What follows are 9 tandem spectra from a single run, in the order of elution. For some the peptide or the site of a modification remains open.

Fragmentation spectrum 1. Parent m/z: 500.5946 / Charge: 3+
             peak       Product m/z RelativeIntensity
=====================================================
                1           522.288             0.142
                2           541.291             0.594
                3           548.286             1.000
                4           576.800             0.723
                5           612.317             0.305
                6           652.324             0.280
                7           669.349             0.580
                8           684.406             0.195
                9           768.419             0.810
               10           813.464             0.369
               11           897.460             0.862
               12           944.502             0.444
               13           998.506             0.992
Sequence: LYAGPTEVQWHAK
Reliability: 99%
Not ruled out: none in contention
Observed mass: 1498.762 Da
Fragment matches: 541.291 is y4, 669.349 is y5, 768.419 is y6, 897.460 is y7, 998.506 is y8, 548.286 is y9 2+, 576.800 is y10 2+, 612.317 is y11 2+, 652.324 is y5-NH3

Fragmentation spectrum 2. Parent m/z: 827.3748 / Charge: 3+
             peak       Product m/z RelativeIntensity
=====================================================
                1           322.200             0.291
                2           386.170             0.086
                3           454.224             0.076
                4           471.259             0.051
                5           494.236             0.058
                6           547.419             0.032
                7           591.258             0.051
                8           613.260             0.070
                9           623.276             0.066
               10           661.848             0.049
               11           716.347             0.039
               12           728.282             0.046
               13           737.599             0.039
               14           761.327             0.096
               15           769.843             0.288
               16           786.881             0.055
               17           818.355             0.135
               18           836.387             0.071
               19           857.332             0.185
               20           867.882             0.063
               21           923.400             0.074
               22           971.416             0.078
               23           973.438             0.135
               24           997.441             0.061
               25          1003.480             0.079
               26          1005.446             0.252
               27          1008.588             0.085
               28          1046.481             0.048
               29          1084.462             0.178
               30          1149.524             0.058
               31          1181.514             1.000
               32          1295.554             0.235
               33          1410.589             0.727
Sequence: ANGGAVFQVNGNHETM[Oxidation]NVEGDFR with an M+1 precursor
Reliability: 80%
Not ruled out: AN[Deamidated]GGAVFQVNGNHETM[Oxidation]NVEGDFR (prob. 10%)
Deamidation and a 13C precursor both add about 1 Da.
Observed mass: 2479.103 Da (M+1 peak)
Fragment matches for the leading candidate: 494.236 is y4, 623.276 is y5, 836.387 is y7, 1084.462 is y9, 761.327 is y13 2+, 818.355 is y14 2+, 867.882 is y15 2+, 1005.446 is y17 2+, 1149.524 is y10-CH4SO, 923.400 is y16-NH3 2+, 1046.481 is y18-NH3 2+

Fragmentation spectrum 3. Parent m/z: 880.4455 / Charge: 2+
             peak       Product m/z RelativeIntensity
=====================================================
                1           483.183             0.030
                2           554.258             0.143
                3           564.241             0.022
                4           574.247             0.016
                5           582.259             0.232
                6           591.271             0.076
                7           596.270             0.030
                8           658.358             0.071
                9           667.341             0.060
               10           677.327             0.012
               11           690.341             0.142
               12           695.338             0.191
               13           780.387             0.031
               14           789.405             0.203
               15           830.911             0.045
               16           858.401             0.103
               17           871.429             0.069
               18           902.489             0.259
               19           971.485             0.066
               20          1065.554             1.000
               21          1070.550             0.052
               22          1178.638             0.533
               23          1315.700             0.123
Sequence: VTDEHIYLVVNAGC[Carbamidomethyl]R[Methyl]
Reliability: 85%
Not ruled out: none in contention
Observed mass: 1758.876 Da
Fragment matches: 591.271 is y5, 690.341 is y6, 789.405 is y7, 902.489 is y8, 1065.554 is y9, 1178.638 is y10, 1315.700 is y11, 658.358 is y11 2+, 780.387 is y13 2+, 830.911 is y14 2+, 582.259 is b5, 695.338 is b6, 858.401 is b7, 971.485 is b8, 1070.550 is b9, 574.247 is y5-NH3, 564.241 is b5-H2O, 677.327 is b6-H2O, 554.258 is a5, 667.341 is a6, 483.183 is internal-TDEH

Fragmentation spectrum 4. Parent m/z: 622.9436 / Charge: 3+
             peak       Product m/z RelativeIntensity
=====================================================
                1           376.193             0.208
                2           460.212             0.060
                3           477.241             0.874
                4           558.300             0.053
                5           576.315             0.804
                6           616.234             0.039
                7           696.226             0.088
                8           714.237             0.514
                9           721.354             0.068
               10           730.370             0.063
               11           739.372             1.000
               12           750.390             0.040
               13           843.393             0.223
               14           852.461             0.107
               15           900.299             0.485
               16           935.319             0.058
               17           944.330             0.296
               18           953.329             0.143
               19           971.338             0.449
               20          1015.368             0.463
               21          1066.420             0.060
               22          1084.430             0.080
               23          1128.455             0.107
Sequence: SAEMVTDEGAIYVTSNR plus an aluminium ion in place of three protons (+23.958 Da), site not determined
Reliability: 40%
Not ruled out: none in contention
Observed mass: 1865.809 Da
Fragment matches: 376.193 is y3, 477.241 is y4, 576.315 is y5, 739.372 is y6, 852.461 is y7, 944.330 is b9, 1015.368 is b10, 1128.455 is b11, 460.212 is y4-NH3, 558.300 is y5-H2O, 721.354 is y6-H2O

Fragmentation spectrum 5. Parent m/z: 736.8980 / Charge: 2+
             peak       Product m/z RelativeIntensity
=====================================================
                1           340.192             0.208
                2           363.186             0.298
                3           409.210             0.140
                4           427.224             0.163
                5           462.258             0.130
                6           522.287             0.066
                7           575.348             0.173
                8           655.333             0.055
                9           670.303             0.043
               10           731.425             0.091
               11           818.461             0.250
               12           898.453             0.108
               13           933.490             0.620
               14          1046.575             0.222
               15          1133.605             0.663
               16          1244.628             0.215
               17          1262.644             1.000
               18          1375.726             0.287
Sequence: PLESIDSGVLVSEK
Reliability: 99%
Not ruled out: none in contention
Observed mass: 1471.781 Da
Fragment matches: 363.186 is y3, 462.258 is y4, 575.348 is y5, 731.425 is y7, 818.461 is y8, 933.490 is y9, 1046.575 is y10, 1133.605 is y11, 1262.644 is y12, 1375.726 is y13, 340.192 is b3, 427.224 is b4, 655.333 is b6, 898.453 is b9, 1244.628 is y12-H2O, 409.210 is b4-H2O, 522.287 is b5-H2O

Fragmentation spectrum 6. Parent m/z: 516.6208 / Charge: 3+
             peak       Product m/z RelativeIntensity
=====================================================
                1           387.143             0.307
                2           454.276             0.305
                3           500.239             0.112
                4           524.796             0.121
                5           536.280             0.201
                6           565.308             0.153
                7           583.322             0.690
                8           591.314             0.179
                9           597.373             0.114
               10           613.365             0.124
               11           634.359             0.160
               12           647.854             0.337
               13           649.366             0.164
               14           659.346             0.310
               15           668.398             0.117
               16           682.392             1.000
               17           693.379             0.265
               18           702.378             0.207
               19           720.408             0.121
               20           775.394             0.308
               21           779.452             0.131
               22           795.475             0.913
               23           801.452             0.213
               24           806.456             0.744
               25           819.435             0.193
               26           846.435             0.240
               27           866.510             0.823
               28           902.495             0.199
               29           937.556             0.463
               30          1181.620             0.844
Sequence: GPVIDEAALVEH[Carbamidomethyl]LK
Reliability: 65%
Not ruled out: GPVIDEAALVEHLK[Carbamidomethyl] (prob. 5%)
The doubt is over which residue is modified.
Observed mass: 1546.841 Da
Fragment matches for the leading candidate: 454.276 is y3, 583.322 is y4, 682.392 is y5, 795.475 is y6, 866.510 is y7, 937.556 is y8, 1181.620 is y10, 591.314 is y10 2+, 647.854 is y11 2+, 565.308 is y4-H2O, 524.796 is y9-H2O 2+

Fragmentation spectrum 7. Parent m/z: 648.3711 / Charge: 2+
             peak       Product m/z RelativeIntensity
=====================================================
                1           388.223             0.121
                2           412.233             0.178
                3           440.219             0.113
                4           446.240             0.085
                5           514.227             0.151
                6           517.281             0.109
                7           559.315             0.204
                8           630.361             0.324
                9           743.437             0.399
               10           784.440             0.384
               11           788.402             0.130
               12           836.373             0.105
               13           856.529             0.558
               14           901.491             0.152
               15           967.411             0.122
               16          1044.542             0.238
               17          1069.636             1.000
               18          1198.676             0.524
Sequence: PEGGVLLLENVR
Reliability: 99%
Not ruled out: none in contention
Observed mass: 1294.728 Da
Fragment matches: 388.223 is y3, 517.281 is y4, 630.361 is y5, 743.437 is y6, 856.529 is y7, 1069.636 is y10, 1198.676 is y11, 440.219 is b5

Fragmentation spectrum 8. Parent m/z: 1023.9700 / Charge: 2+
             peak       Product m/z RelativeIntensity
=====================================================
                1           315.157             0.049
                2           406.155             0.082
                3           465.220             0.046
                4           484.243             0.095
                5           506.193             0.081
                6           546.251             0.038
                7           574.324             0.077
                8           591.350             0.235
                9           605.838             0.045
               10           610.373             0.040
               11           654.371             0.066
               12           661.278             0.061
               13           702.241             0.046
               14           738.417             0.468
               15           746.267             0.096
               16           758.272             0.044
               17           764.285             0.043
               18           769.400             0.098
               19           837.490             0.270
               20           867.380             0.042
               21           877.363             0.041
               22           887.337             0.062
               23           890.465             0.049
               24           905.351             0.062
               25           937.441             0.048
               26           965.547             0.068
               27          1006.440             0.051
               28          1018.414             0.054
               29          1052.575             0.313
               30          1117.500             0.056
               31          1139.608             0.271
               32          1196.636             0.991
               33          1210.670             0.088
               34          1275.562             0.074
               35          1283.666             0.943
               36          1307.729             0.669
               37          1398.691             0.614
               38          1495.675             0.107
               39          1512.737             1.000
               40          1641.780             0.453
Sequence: EEFENDSGSSQVFW[Dioxidation]LLK
Reliability: 85%
Not ruled out: none in contention
Observed mass: 2045.925 Da
Fragment matches: 591.350 is y4, 738.417 is y5, 837.490 is y6, 965.547 is y7, 1052.575 is y8, 1139.608 is y9, 1196.636 is y10, 1283.666 is y11, 1398.691 is y12, 1512.737 is y13, 1641.780 is y14, 406.155 is b3, 764.285 is b6, 574.324 is y4-NH3, 746.267 is b6-H2O

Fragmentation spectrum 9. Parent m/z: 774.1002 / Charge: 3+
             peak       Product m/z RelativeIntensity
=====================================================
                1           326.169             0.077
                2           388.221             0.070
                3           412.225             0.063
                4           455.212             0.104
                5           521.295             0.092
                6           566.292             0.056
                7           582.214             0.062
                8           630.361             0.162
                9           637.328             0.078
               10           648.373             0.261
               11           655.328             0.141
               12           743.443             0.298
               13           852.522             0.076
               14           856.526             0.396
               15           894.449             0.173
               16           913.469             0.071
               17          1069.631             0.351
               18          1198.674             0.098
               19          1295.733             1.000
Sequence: PEVESLVASLPEGGVLLLENVR
Reliability: 90%
Not ruled out: none in contention
Observed mass: 2319.279 Da
Fragment matches: 630.361 is y5, 743.443 is y6, 856.526 is y7, 1069.631 is y10, 1198.674 is y11, 1295.733 is y12, 648.373 is y12 2+, 326.169 is b3, 455.212 is b4, 655.328 is b6, 637.328 is b6-H2O, 894.449 is b9-H2O

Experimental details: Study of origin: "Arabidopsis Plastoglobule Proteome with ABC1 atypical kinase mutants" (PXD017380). Sample origin: Arabidopsis thaliana. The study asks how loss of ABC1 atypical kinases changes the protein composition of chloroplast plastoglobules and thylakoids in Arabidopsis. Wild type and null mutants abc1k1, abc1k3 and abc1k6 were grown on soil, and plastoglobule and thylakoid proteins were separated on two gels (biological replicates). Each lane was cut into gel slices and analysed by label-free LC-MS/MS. The sample: strain: Col-0; time: 2.5 weeks growth; medium: soil, 16 hour photoperiod. Digest: trypsin. Spectrometer: Q Exactive.